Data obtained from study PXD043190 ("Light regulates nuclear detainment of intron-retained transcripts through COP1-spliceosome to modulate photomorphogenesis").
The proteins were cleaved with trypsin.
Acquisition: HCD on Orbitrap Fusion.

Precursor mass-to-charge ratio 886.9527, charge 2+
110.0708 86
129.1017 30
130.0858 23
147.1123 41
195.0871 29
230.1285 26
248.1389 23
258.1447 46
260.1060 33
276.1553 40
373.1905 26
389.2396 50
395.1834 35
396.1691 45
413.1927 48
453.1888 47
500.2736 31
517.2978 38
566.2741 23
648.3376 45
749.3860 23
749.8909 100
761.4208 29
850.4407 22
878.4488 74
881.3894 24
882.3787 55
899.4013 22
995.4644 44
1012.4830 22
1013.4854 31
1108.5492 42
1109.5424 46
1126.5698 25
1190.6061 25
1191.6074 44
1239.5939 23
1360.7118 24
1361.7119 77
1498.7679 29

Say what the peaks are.
y1 +K 147.1123
y2 +E 276.1553
y3 +L 389.2396
y4 +Q 517.2978
y5 +M 648.3376
y6 +L 761.4208
y10 1190.6061
y12 +GL 1360.7118
b3 +QFH 413.1927
b8 899.4013
b9 +I 1012.4830
b13^2+ 749.3860
y1-18 129.1017
y1-17 130.0858
y2-18 258.1447
y4-17 500.2736
b3-18 395.1834
b3-17 396.1691
b4-17 453.1888
b5-17 566.2741
b8-18 881.3894
b8-17 882.3787
b9-17 995.4644
b10-17 1108.5492
a2 248.1389
int. HG 195.0871
int. MQ 260.1060
int. LMQ 373.1905
imm H 110.0708

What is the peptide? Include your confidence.
QFHGLSNDILMQLEK [0.99]

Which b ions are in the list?
b3, b8, b9 and b13.

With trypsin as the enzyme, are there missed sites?
Zero missed sites.

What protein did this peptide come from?
DExH-box ATP-dependent RNA helicase DExH12 (BRR2A, Q9SYP1), residues 1155 to 1169; it is shared, with other genes numbering 3.